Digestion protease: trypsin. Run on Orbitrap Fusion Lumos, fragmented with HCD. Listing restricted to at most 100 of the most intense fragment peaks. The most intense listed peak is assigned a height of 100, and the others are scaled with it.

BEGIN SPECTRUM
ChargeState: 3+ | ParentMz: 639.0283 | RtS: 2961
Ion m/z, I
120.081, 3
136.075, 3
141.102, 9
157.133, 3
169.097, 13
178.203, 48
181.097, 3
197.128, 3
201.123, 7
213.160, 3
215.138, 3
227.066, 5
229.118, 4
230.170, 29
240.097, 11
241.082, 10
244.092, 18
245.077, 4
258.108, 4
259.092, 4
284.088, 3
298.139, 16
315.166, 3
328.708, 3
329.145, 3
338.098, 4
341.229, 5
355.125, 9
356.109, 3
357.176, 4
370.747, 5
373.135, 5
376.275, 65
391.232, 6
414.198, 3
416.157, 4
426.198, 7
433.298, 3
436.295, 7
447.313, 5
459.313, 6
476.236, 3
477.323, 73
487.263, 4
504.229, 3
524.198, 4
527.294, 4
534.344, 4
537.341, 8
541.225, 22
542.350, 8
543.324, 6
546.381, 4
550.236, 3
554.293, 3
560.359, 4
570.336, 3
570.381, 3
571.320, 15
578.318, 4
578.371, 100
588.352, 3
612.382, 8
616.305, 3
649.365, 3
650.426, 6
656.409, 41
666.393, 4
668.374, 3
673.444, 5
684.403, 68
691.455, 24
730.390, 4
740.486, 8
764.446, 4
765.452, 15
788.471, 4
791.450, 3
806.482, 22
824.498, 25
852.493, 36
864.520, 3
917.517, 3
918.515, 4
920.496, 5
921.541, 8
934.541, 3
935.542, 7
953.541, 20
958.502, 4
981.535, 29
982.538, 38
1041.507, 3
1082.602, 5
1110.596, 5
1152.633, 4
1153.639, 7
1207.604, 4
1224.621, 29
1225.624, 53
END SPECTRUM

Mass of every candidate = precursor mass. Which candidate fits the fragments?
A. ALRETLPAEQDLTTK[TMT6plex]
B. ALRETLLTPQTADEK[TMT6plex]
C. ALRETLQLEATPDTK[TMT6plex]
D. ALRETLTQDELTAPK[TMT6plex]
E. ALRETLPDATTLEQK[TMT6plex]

Answer A: ALRETLPAEQDLTTK[TMT6plex].

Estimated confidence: confident
Fragment ions: 141.102 is internal PA-CO, 157.133 is a(2), 169.097 is internal PA, 197.128 is internal TL-H2O, 201.123 is internal DL-CO, 215.138 is internal TL, 229.118 is internal DL, 230.170 is cleaved tag, 240.097 is internal EQ-H2O, 244.092 is internal QD, 258.108 is internal EQ, 298.139 is internal PAE, 329.145 is internal AEQ, 341.229 is b(3), 355.125 is internal EQD-H2O, 357.176 is internal QDL, 373.135 is internal EQD, 376.275 is y(1), 391.232 is b(7)^2, 426.198 is internal PAEQ, 459.313 is y(2)-H2O, 477.323 is y(2), 541.225 is internal PAEQD, 543.324 is a(5), 554.293 is b(5)-NH3, 560.359 is y(3)-H2O, 571.320 is b(5), 578.371 is y(3), 656.409 is a(6), 666.393 is b(6)-H2O, 673.444 is y(4)-H2O, 684.403 is b(6), 691.455 is y(4), 788.471 is y(5)-H2O, 806.482 is y(5), 824.498 is a(8), 852.493 is b(8), 917.517 is y(6)-NH3, 934.541 is y(6), 953.541 is a(9), 981.535 is b(9), 1207.604 is b(11)-NH3, 1224.621 is b(11)